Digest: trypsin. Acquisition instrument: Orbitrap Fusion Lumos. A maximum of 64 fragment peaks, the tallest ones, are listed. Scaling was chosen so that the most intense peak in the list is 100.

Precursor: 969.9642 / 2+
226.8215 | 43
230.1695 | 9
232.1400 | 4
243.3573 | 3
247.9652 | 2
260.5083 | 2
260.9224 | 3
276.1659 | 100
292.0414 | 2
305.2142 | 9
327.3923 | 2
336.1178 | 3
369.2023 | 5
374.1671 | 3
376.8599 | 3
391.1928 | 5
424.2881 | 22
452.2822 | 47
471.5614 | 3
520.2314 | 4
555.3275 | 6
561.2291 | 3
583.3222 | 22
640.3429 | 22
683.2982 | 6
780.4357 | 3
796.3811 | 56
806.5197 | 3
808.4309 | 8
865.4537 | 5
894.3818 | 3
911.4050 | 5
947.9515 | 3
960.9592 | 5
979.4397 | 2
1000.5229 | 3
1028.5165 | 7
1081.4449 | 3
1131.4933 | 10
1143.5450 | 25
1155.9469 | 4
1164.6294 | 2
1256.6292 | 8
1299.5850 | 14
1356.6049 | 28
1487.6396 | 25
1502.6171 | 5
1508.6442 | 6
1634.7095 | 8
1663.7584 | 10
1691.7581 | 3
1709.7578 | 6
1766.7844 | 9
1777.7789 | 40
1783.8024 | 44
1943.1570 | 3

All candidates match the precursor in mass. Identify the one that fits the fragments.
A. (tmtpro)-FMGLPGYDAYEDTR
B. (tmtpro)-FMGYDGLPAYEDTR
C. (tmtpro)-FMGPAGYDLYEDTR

C, which is (tmtpro)-FMGPAGYDLYEDTR.

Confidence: 0.99
Peaks accounted for:
| m/z | ion |
|---|---|
| 276.17 | y2 |
| 305.21 | tag ion |
| 336.12 | internal GYD |
| 374.17 | y3-NH3 |
| 391.19 | y3 |
| 424.29 | a1 |
| 452.28 | b1 |
| 520.23 | y4 |
| 555.33 | a2 |
| 583.32 | b2 |
| 640.34 | b3 |
| 683.30 | y5 |
| 780.44 | a5 |
| 796.38 | y6 |
| 808.43 | b5 |
| 865.45 | b6 |
| 894.38 | y7-NH3 |
| 911.41 | y7 |
| 960.96 | parent-H2O^2 |
| 1000.52 | a7 |
| 1028.52 | b7 |
| 1131.49 | y9 |
| 1143.55 | b8 |
| 1256.63 | b9 |
| 1299.59 | y11 |
| 1356.60 | y12 |
| 1487.64 | y13 |
| 1663.76 | b12 |